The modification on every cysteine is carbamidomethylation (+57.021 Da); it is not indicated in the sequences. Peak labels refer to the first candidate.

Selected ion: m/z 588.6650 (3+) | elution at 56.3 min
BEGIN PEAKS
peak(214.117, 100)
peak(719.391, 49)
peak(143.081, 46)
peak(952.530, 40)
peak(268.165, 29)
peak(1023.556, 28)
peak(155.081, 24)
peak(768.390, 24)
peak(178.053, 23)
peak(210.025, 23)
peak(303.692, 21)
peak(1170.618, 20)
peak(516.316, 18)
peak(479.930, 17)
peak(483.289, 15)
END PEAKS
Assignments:
b2	143.081
internal PG	155.081
b3	214.117
internal IPG	268.165
y4	516.316
y13²⁺	719.391
y6	768.390
y8	952.530
y9	1023.556
y10	1170.618
Potential peptides:
#1 AAAIPGLFAALHDLVER | 99%
Calculated monoisotopic mass: 1762.9730 Da
Share of listed intensity explained: 79%
Source protein: NADH-quinone oxidoreductase (RAM_02695, A0A9R0NR27)
Location: 503-519
Protein's organism: Amycolatopsis mediterranei

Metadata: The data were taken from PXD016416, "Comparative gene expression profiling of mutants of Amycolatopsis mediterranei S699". The material is from Amycolatopsis mediterranei S699. Experimental condition: material: cells. Proteolysis: trypsin. Spectra were acquired on Q Exactive.